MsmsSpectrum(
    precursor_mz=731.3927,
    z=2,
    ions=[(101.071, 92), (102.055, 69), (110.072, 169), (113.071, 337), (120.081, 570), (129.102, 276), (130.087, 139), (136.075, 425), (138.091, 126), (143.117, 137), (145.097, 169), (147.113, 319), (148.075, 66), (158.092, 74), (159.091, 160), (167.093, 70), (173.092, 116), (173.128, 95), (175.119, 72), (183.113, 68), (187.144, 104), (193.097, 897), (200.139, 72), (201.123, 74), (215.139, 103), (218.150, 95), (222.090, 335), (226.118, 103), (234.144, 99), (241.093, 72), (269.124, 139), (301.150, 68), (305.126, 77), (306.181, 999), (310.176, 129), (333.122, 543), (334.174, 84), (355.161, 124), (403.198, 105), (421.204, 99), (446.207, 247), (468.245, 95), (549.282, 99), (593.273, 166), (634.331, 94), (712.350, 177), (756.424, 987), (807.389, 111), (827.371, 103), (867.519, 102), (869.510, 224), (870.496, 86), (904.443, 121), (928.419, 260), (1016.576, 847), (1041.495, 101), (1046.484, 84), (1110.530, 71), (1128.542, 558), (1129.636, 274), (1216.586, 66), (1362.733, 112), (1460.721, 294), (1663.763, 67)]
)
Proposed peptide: [Carbamidomethyl]-M[Oxidation]QIFLPQELAAK
Probability correct: 0.70
Alternative assignments: anything else (confidence 0.30)
Observed mass: 1460.771 Da
Ions assigned:
imm Q 101.071
imm E 102.055
imm F 120.081
y(1)-18 129.102
y(1)-17 130.087
y(1) 147.113
y(2)-18 200.139
y(2)-17 201.123
y(2) 218.150
b(2)-64 269.124
a(2) 305.126
b(2) 333.122
int PQE 355.161
b(3) 446.207
int LPQE 468.245
b(4) 593.273
y(7) 756.424
y(8) 869.510
y(9) 1016.576

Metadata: Sample from Flavobacterium johnsoniae. Experimental condition: strain: CJ1827 (streptomycin-resistant derivative of ATCC 17061); material: cell lysate; medium: Casitone Yeast Extract (CYE); extract: anti-GFP co-immunoprecipitation after DSSO cross-linking. The digest was prepared with trypsin. The spectra were recorded on Q Exactive Plus. The peak lists were processed by MaxQuant, which moves fragments of known charge to their 1+ m/z.